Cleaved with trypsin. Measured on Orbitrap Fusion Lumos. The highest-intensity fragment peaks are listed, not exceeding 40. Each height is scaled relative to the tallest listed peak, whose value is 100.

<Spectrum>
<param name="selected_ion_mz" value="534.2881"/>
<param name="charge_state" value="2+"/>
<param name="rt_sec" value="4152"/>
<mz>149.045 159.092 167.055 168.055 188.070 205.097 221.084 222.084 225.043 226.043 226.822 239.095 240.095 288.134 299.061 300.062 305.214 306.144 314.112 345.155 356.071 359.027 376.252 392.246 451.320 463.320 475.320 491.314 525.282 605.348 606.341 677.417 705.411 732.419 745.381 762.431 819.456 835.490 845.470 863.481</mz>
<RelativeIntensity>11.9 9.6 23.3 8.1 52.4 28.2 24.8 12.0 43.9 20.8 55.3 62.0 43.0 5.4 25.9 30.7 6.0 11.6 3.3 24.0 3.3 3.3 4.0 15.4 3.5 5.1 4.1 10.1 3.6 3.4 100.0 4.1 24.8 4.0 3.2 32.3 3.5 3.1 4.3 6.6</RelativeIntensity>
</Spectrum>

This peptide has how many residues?
A total of 7 residues.

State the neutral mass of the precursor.
With 1.00728 as the proton mass, (m/z − 1.00728) × 2 = 1066.562 Da.

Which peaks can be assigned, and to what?
205.097 y1 +W, 306.144 y2 +T, 392.246 b1 +(+304.21)-S, 491.314 b2 +V, 606.341 b3 +D, 705.411 b4 +V, 762.431 b5 +G, 863.481 b6 +T, 288.134 y2-H2O, 345.155 y3-H2O, 845.470 b6-H2O, 463.320 a2, 677.417 a4, 835.490 a6, 525.282 prec-H2O^2, 159.092 imm. W, 305.214 cleaved tag

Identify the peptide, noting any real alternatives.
{"(+304.21)-SVDVGTW": "99%"}

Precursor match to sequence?
Using the theoretical m/z of 534.2883, one obtains an error of -0.3 ppm.